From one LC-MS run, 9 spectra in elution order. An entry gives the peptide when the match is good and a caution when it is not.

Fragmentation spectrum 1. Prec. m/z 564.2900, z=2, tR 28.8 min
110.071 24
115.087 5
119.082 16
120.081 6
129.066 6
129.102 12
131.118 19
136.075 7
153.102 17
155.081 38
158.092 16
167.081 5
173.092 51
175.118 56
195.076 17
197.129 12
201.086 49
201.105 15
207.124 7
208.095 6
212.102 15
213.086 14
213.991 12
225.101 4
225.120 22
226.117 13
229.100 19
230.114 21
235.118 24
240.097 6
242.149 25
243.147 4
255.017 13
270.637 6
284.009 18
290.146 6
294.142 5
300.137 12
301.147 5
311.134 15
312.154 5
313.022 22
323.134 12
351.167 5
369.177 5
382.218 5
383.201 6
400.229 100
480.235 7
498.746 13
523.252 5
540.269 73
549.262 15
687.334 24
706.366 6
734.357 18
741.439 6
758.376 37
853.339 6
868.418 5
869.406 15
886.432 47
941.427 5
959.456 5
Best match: IQQAFPMHR (confidence 99%)
Modified residues: none | Precursor neutral mass: 1126.565 Da
Fragment annotation: [(110.071, "imm. H"), (120.081, "imm. F"), (158.092, "y1-NH3"), (175.118, "y1"), (225.120, "b2-NH3"), (242.149, "b2"), (270.637, "y4^2"), (540.269, "y4"), (687.334, "y5"), (758.376, "y6"), (869.406, "y7-NH3"), (886.432, "y7")]

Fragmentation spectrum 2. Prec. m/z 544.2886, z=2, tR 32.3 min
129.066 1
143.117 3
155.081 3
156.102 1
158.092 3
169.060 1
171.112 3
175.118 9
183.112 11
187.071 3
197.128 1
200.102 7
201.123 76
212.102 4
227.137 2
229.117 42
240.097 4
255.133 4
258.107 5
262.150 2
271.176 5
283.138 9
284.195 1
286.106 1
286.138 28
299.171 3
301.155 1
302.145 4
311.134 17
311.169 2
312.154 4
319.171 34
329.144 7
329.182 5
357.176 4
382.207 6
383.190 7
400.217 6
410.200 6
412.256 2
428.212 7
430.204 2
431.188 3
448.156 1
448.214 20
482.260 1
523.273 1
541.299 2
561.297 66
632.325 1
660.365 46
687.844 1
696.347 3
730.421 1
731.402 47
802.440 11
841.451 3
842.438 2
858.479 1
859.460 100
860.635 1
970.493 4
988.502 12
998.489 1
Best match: VEGAAVLQ(+0.98)GSR (confidence 99%)
Modified residues: deamidation on Q8 | Precursor neutral mass: 1086.563 Da
Fragment annotation: [(129.066, "int(GA)"), (143.117, "int(AV-CO)"), (158.092, "y1-NH3"), (169.060, "int(EG-H2O)"), (171.112, "int(AV)"), (175.118, "y1"), (187.071, "int(EG)"), (200.102, "int(GAA)"), (201.123, "a2"), (229.117, "b2"), (240.097, "int(EGA-H2O)"), (258.107, "int(EGA)"), (262.150, "y2"), (284.195, "int(AVL)"), (286.138, "b3"), (299.171, "int(GAAV)"), (302.145, "y3-NH3"), (319.171, "y3"), (329.144, "int(EGAA)"), (329.182, "a4"), (357.176, "b4"), (400.217, "a5"), (410.200, "b5-H2O"), (428.212, "b5"), (430.204, "y4-H2O"), (431.188, "y4-NH3"), (448.214, "y4"), (561.297, "y5"), (660.365, "y6"), (731.402, "y7"), (802.440, "y8"), (841.451, "y9-H2O"), (842.438, "y9-NH3"), (859.460, "y9"), (970.493, "y10-H2O"), (988.502, "y10")]

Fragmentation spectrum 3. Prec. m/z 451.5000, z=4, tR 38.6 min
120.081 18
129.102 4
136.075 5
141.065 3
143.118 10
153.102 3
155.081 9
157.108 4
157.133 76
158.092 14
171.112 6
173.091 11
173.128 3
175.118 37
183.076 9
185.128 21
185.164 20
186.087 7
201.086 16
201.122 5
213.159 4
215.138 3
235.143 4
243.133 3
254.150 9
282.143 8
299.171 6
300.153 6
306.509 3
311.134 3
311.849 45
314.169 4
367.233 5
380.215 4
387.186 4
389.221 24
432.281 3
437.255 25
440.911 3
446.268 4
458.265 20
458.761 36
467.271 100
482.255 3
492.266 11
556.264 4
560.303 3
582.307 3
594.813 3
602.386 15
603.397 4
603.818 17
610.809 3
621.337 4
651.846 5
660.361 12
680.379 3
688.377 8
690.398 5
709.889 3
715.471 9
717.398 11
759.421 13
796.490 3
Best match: AIEAVLSADPRSVYRR (confidence 99%)
Modified residues: none | Precursor neutral mass: 1801.971 Da
Fragment annotation: [(136.075, "imm. Y"), (143.118, "int(AV-CO)"), (157.108, "y1-H2O"), (157.133, "a2"), (158.092, "y1-NH3"), (171.112, "int(AV)"), (173.091, "int(EA-CO)"), (173.128, "int(LS-CO)"), (175.118, "y1"), (183.076, "int(EA-H2O)"), (185.128, "b2"), (185.164, "int(VL-CO)"), (201.086, "int(EA)"), (201.122, "int(LS)"), (213.159, "int(VL)"), (215.138, "int(IE-CO)"), (243.133, "int(IE)"), (282.143, "int(EAV-H2O)"), (300.153, "int(EAV)"), (311.849, "y7^3"), (314.169, "b3"), (387.186, "int(LSAD)"), (458.265, "y7-H2O^2"), (458.761, "y7-NH3^2"), (467.271, "y7^2"), (560.303, "y9^2"), (594.813, "y10-H2O^2"), (603.818, "y10^2"), (651.846, "y11-NH3^2"), (660.361, "y11^2"), (680.379, "y5"), (709.889, "y12^2"), (759.421, "int(PRSVYR)")]

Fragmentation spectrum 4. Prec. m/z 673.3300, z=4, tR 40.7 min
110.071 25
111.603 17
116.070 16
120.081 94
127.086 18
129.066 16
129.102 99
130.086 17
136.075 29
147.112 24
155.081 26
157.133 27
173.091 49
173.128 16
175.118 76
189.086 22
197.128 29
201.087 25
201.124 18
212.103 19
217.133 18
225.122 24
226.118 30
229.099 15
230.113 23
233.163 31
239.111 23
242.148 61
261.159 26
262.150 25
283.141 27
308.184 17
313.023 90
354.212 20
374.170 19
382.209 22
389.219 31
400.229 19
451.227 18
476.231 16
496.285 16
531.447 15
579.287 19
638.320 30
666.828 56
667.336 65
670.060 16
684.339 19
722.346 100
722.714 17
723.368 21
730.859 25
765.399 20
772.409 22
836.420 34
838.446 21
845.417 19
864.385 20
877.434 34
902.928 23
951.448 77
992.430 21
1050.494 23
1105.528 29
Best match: KVGNPFELDTQQGPQVDKEQFER picked at isotope +1 (confidence 60%); or KVGNPFELDTQ(+0.98)QGPQVDKEQFER (confidence 15%); or KVGN(+0.98)PFELDTQQGPQVDKEQFER (confidence 15%)
Precursor neutral mass: 2689.291 Da (M+1 peak)
Fragment annotation (first sequence): [(120.081, "imm. F"), (175.118, "y1"), (226.118, "y3^2"), (283.141, "int(QGP)"), (374.170, "int(PFE)"), (382.209, "b4-NH3"), (451.227, "y3"), (476.231, "y7^2"), (496.285, "b5"), (579.287, "y4"), (638.320, "y10^2"), (666.828, "y11^2"), (667.336, "y11^2 isotope"), (722.346, "y12-NH3^2"), (730.859, "y12^2"), (772.409, "b7"), (836.420, "y6"), (845.417, "y14^2"), (902.928, "y15^2"), (951.448, "y7")]

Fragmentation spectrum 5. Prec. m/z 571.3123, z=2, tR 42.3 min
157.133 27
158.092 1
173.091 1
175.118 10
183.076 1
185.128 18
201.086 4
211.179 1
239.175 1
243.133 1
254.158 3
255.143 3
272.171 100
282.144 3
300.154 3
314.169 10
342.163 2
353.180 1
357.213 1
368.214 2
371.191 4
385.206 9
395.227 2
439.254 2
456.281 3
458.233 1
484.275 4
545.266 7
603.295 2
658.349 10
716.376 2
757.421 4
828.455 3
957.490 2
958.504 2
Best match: AIEAVLSADPR (confidence 99%)
Modified residues: none | Precursor neutral mass: 1140.610 Da
Fragment annotation: [(157.133, "a2"), (158.092, "y1-NH3"), (173.091, "int(EA-CO)"), (175.118, "y1"), (183.076, "int(EA-H2O)"), (185.128, "b2"), (201.086, "int(EA)"), (243.133, "int(IE)"), (254.158, "y2-H2O"), (255.143, "y2-NH3"), (272.171, "y2"), (282.144, "int(EAV-H2O)"), (300.154, "int(EAV)"), (314.169, "b3"), (357.213, "a4"), (385.206, "b4"), (456.281, "a5"), (458.233, "y4"), (484.275, "b5"), (545.266, "y5"), (658.349, "y6"), (757.421, "y7"), (828.455, "y8"), (957.490, "y9")]

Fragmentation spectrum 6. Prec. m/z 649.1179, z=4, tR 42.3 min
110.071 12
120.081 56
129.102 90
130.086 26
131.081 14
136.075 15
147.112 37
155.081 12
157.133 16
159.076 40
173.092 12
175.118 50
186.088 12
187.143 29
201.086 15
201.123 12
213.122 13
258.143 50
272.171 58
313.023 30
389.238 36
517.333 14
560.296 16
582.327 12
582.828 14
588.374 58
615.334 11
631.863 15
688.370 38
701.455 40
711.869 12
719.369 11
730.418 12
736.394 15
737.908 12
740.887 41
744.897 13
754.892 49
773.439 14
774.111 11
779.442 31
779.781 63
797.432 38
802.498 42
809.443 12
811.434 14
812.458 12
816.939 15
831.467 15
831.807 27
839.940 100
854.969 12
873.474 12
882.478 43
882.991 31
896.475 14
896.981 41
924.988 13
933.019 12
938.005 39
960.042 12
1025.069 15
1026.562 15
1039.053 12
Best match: TGVFSTRSPHRPNAIGLTLAKLEK (confidence 99%)
Modified residues: none | Precursor neutral mass: 2592.442 Da
Fragment annotation: [(110.071, "imm. H"), (120.081, "imm. F"), (129.102, "y1-H2O"), (130.086, "y1-NH3"), (131.081, "a2"), (147.112, "y1"), (159.076, "b2"), (186.088, "int(NA)"), (258.143, "b3"), (389.238, "y3"), (517.333, "y4"), (560.296, "b16^3"), (588.374, "y5"), (701.455, "y6"), (719.369, "b13^2"), (730.418, "y20^3"), (754.892, "b14^2"), (773.439, "b22^3"), (779.442, "y21^3"), (779.781, "y21^3 isotope"), (802.498, "y7"), (811.434, "b15^2"), (812.458, "y22^3"), (831.467, "y23^3"), (831.807, "y23^3 isotope"), (839.940, "b16^2"), (896.475, "b17^2"), (938.005, "b18-H2O^2"), (1039.053, "b20^2")]

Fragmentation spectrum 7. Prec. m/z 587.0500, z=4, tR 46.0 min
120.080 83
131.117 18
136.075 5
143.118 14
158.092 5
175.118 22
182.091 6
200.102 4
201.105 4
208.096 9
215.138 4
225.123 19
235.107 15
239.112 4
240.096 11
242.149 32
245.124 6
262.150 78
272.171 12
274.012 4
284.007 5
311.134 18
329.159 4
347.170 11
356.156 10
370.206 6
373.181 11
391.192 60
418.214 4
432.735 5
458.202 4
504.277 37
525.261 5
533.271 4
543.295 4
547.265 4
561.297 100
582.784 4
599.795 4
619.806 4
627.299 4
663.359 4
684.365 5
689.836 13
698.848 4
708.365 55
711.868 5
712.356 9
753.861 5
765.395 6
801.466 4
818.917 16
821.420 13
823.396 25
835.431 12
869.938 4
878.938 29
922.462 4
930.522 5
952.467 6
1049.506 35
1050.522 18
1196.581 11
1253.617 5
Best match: IQQAFPMHREIAVDFGLESR picked at isotope +1 (confidence 90%)
Modified residues: none | Precursor neutral mass: 2344.171 Da (M+1 peak)
Fragment annotation: [(120.080, "imm. F"), (158.092, "y1-NH3"), (175.118, "y1"), (200.102, "int(QA)"), (225.123, "b2-NH3"), (242.149, "b2"), (245.124, "y2-NH3"), (262.150, "y2"), (347.170, "int(QAF)"), (370.206, "b3"), (373.181, "y3-H2O"), (391.192, "y3"), (504.277, "y4"), (561.297, "y5"), (619.806, "b10^2"), (708.365, "y6"), (711.868, "b12^2"), (818.917, "b14^2"), (823.396, "y7"), (869.938, "y15-H2O^2"), (878.938, "y15^2"), (922.462, "y8"), (952.467, "y16^2")]

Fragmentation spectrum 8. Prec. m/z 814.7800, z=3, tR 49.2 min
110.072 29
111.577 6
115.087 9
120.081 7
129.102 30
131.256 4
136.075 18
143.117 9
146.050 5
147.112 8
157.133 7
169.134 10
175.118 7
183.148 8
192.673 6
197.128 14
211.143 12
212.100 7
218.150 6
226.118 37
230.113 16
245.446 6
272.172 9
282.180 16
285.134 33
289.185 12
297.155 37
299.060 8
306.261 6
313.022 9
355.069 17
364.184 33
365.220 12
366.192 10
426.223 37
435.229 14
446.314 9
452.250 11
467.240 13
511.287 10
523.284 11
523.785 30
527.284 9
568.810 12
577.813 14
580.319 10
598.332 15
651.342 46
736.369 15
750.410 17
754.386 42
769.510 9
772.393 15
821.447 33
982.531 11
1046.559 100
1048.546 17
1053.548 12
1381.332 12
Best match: HFVTISSPLATQIPQAVGAAYAAK picked at isotope +1 (confidence 90%)
Modified residues: none | Precursor neutral mass: 2441.318 Da (M+1 peak)
Fragment annotation: [(110.072, "imm. H"), (120.081, "imm. F"), (129.102, "y1-H2O"), (136.075, "imm. Y"), (147.112, "y1"), (183.148, "int(PL-CO)"), (211.143, "int(PL)"), (212.100, "int(TQ-H2O)"), (218.150, "y2"), (226.118, "int(PQ)"), (230.113, "int(TQ)"), (282.180, "int(PLA)"), (285.134, "b2"), (289.185, "y3"), (297.155, "int(PQA)"), (366.192, "b3-H2O"), (426.223, "b8-H2O^2"), (435.229, "b8^2"), (452.250, "y4"), (467.240, "b4-H2O"), (511.287, "int(PLATQ)"), (523.284, "y5"), (523.785, "y11^2"), (527.284, "b10^2"), (568.810, "b11-H2O^2"), (577.813, "b11^2"), (580.319, "y12^2"), (598.332, "b5"), (651.342, "y7"), (750.410, "y8"), (754.386, "b7-H2O"), (772.393, "b7"), (821.447, "y9"), (982.531, "b9"), (1046.559, "y11")]

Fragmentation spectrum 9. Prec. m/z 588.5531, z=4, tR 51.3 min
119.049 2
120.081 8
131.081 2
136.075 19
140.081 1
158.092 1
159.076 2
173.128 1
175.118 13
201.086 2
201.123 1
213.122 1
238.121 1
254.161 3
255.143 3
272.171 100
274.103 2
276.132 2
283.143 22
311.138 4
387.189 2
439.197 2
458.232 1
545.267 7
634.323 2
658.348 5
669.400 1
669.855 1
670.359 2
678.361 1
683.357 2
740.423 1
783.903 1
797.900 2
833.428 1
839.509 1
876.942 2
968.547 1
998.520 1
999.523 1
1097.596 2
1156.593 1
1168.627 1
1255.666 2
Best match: YFQSAEEAKRAIEAVLSADPR (confidence 90%)
Modified residues: none | Precursor neutral mass: 2350.183 Da
Fragment annotation: [(120.081, "imm. F"), (131.081, "int(SA-CO)"), (136.075, "imm. Y"), (158.092, "y1-NH3"), (159.076, "int(SA)"), (173.128, "int(LS-CO)"), (175.118, "y1"), (201.086, "int(AE)"), (201.123, "int(LS)"), (254.161, "y2-H2O"), (255.143, "y2-NH3"), (272.171, "y2"), (274.103, "int(SAD)"), (276.132, "int(FQ)"), (283.143, "a2"), (311.138, "b2"), (439.197, "b3"), (458.232, "y4"), (545.267, "y5"), (658.348, "y6"), (797.900, "b14^2")]

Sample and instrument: The biological material was derived from Homo sapiens. The sample was digested using trypsin. Peptides were fragmented with HCD.